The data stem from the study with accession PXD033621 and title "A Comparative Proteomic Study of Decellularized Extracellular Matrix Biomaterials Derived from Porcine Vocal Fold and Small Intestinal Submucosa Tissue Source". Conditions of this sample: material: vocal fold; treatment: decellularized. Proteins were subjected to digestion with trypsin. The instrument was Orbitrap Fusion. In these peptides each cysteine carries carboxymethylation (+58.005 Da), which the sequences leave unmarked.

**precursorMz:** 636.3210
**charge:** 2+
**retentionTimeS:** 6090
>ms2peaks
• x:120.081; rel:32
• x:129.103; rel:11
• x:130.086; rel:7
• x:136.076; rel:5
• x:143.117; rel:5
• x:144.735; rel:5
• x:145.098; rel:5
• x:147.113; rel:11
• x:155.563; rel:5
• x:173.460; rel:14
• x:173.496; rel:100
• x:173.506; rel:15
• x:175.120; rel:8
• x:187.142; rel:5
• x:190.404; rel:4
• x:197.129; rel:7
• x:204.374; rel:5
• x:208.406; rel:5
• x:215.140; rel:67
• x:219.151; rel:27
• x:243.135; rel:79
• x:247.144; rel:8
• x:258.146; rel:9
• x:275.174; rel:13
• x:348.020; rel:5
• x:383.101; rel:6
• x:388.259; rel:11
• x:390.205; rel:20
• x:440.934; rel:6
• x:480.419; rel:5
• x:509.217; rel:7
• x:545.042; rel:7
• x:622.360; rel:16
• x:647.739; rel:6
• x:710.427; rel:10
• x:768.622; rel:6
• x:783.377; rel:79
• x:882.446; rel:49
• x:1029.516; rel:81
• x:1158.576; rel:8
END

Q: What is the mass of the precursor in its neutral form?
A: First m/z − 1.00728, then × 2: 1270.627 Da.

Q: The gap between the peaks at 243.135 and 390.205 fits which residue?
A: They sit 147.070 apart, and that matches phenylalanine (F) (residue mass 147.068).

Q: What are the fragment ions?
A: y(8) at 1029.516; y(6) at 783.377; b(2) at 243.135; a(2) at 215.140; y(7) at 882.446; imm. F at 120.081; FV-CO internal at 219.151; b(3) at 390.205; y(5) at 622.360; y(2) at 275.174; y(1)-H2O at 129.103; y(1) at 147.113; y(3) at 388.259; y(2)-NH3 at 258.146; FV internal at 247.144; y(1)-NH3 at 130.086

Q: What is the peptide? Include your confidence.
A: LEFVCSFLQK
Match confidence: 99%
Other possibilities: none found

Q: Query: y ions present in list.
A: y1, y2, y3, y5, y6, y7 and y8.

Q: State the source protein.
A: Nuclear mitotic apparatus protein 1 N-terminal hook domain-containing protein (A0A8D1FLA6), residues 61 to 70; it is shared, with other genes numbering 20.

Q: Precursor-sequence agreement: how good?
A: The deviation from the calculated m/z of 636.3207 is +0.5 ppm.

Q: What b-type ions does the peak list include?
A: b2 and b3.